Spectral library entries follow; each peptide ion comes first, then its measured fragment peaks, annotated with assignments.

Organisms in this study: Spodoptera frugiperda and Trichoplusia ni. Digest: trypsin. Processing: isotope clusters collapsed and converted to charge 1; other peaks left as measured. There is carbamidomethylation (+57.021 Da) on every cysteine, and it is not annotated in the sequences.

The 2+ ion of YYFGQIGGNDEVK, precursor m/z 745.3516
120.081 16 <immonium F>
136.065 3
136.076 64 <immonium Y>
147.112 9 <y1>
186.087 4 <internal-GQ>
200.139 2
205.097 4 <internal-FG>
222.124 3
236.637 2
246.182 4 <y2>
283.144 7 <internal-YF-CO>
299.139 100 <a2>
311.141 3 <internal-YF>
327.134 33 <b2>
333.155 18 <internal-FGQ>
344.120 2 <internal-GGND>
357.216 3 <y3-H2O>
375.225 4 <y3>
451.199 2
457.207 2
469.220 2
473.165 3
496.220 2 <internal-YFGQ>
554.213 2
604.298 3 <y5>
661.324 8
718.338 71 <y7>
831.421 48 <y8>
931.500 2
942.451 8 <y9-NH3>
943.441 3
959.482 2 <y9>
981.474 2
999.484 2 <y10-NH3>
1016.501 59 <y10>
1091.515 2
1136.485 2
1146.557 8 <y11-NH3>
1163.566 66 <y11>
1326.629 4 <y12>
Estimated probability: 99%

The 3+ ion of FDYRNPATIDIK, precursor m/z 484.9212
120.081 100 <immonium F>
129.102 29 <y1-H2O>
130.086 8 <y1-NH3>
136.075 11 <immonium Y>
147.114 50 <y1>
147.308 5
147.391 9
147.412 37
147.420 8
157.133 12
175.118 7
178.208 9
183.148 7
187.145 12 <internal-TI-CO>
211.144 7
212.104 23 <internal-NP>
215.141 7 <internal-TI>
229.130 13
235.109 8 <a2>
257.407 6
260.197 85 <y2>
330.167 29 <internal-TID>
334.896 7
348.655 8 <b5 2+>
375.223 22 <y3>
389.189 9
418.710 7
434.216 8 <internal-YRN>
589.358 57 <y5>
595.834 14 <y10 2+>
660.397 8 <y6>
696.308 86 <b5>
704.350 8
722.350 10
740.379 8
760.418 12
931.470 22
969.558 20
1046.497 24
1305.682 37 <y11>
Estimated probability: 99%